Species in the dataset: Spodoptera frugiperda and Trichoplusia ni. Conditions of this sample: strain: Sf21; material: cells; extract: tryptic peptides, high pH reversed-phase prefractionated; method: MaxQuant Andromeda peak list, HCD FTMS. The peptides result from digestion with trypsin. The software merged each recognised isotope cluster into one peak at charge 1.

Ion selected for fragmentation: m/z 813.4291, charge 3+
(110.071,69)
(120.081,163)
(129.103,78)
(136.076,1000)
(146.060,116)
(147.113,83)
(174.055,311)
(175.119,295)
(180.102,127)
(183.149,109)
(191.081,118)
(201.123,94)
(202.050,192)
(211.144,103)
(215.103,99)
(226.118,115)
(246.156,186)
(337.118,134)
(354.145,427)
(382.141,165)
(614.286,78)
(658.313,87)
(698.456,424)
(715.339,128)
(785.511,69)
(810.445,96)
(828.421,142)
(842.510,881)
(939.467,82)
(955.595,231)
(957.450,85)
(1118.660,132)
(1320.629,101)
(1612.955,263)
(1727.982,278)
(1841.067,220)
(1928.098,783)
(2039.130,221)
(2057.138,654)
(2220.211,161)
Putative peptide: W(+31.99)YESIDRPIQYLGSPLLTVR, probability 90%
Modifications: dioxidation on W1
Formula: C112H172N28O33
Monoisotopic mass: 2437.2642 Da
Error: +0.5 ppm
Share of listed intensity explained: 73%
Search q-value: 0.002
Precursor neutral mass: 2437.265 Da
Annotation:
175.119,y1+ +R
698.456,y6+
842.510,y8+ +GS
955.595,y9+ +L
1118.660,y10+ +Y
1612.955,y14+
1727.982,y15+ +D
1841.067,y16+ +I
1928.098,y17+ +S
2057.138,y18+ +E
2220.211,y19+ +Y
382.141,b2+ +W(+31.99)Y
1320.629,b10+
2039.130,y18-H2O+
191.081,a1+
354.145,a2+
183.149,internal PI-CO
201.123,internal SI
211.144,internal PI
136.076,imm Y